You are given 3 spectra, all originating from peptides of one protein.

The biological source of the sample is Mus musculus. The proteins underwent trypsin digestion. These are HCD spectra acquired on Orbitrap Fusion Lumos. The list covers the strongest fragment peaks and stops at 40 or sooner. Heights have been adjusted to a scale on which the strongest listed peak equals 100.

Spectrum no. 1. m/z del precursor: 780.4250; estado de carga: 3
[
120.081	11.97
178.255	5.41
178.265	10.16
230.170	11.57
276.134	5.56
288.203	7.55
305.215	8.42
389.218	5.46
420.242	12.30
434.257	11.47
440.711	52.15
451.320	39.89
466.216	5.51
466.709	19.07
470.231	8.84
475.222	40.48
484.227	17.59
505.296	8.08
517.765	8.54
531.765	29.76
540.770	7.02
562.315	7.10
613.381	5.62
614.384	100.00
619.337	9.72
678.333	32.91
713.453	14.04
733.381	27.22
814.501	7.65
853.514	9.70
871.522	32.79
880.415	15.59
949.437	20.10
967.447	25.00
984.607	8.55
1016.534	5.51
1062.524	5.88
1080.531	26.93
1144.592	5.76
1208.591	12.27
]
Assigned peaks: 451.320 -> y1+ +K(+304.21) | 614.384 -> y2+ +Y | 713.453 -> y3+ +V | 814.501 -> y4+ +T | 871.522 -> y5+ +G | 984.607 -> y6+ +L | 434.257 -> b1+ +(+304.21)-E | 505.296 -> b2+ +A | 562.315 -> b3+ +G | 619.337 -> b4+ +G | 733.381 -> b5+ +N | 880.415 -> b6+ +M(+15.99) | 967.447 -> b7+ +S | 1080.531 -> b8+ +I | 1208.591 -> b9+ +Q | 853.514 -> y5-H2O+ | 949.437 -> b7-H2O+ | 1016.534 -> b8-CH4SO+ | 1062.524 -> b8-H2O+ | 1144.592 -> b9-CH4SO+ | 276.134 -> int(QF) | 389.218 -> int(IQF) | 120.081 -> imm. F | 305.215 -> cleaved tag
Candidate sequences:
- (+304.21)-EAGGNM(+15.99)SIQFLGTVYK(+304.21) - 0.99

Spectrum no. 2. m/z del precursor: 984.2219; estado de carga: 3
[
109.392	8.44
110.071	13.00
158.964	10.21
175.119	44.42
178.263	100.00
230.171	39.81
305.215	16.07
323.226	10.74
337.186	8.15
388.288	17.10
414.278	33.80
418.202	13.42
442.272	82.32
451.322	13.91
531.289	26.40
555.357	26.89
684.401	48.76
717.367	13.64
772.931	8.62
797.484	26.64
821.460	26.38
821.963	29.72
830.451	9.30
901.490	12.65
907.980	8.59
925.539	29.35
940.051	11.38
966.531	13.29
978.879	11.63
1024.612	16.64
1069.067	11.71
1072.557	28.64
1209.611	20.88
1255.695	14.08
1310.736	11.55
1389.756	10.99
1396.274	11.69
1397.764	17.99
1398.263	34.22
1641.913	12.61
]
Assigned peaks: 175.119 -> y1+ +R | 418.202 -> y3+ +NE | 531.289 -> y4+ +L | 717.367 -> y5+ +W | 830.451 -> y6+ +L | 901.490 -> y7+ +A | 1072.557 -> y9+ +GN | 1209.611 -> y10+ +H | 1641.913 -> y11+ +K(+304.21) | 821.460 -> y11++ | 442.272 -> b1+ +(+304.21)-H | 555.357 -> b2+ +I | 684.401 -> b3+ +E | 797.484 -> b4+ +I | 925.539 -> b5+ +Q | 1024.612 -> b6+ +V | 940.051 -> b11++ | 1069.067 -> y16-NH3++ | 414.278 -> a1+ | 110.071 -> imm. H | 305.215 -> cleaved tag | 821.963 -> y11++ iso1
Candidate sequences:
- (+304.21)-HIEIQVLGDK(+304.21)HGNALWLNER - 0.99

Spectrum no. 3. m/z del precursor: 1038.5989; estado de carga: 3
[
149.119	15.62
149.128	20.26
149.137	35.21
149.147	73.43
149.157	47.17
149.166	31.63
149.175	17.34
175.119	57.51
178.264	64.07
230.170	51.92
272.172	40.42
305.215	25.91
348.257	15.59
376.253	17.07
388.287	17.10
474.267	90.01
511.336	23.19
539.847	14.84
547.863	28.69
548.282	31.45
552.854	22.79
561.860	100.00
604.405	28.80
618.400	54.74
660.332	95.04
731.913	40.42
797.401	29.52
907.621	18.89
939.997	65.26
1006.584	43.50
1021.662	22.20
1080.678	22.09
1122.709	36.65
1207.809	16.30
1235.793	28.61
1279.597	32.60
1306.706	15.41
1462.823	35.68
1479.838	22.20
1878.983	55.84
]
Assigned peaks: 175.119 -> y1+ +R | 474.267 -> y4+ +EAV | 660.332 -> y6+ +AD | 1462.823 -> y11+ | 731.913 -> y11++ | 1878.983 -> y15+ | 939.997 -> y15++ | 376.253 -> b1+ +(+304.21)-A | 907.621 -> b3+ +K(+304.21)V | 1021.662 -> b4+ +N | 511.336 -> b4++ | 1122.709 -> b5+ +T | 561.860 -> b5++ | 1235.793 -> b6+ +I | 618.400 -> b6++ | 552.854 -> b5-H2O++ | 348.257 -> a1+ | 305.215 -> cleaved tag
Candidate sequences:
- (+304.21)-AK(+304.21)VNTIPGFDGVVK(+304.21)DADEAVR - 0.99

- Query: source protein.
  Propionyl-CoA carboxylase alpha chain, mitochondrial (Pcca, Q91ZA3).

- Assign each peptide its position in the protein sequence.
  AKVNTIPGFDGVVKDADEAVR (183-203), HIEIQVLGDKHGNALWLNER (265-284), EAGGNMSIQFLGTVYK (616-631).

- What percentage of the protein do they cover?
  Coverage: 57 of 724 residues, 8%.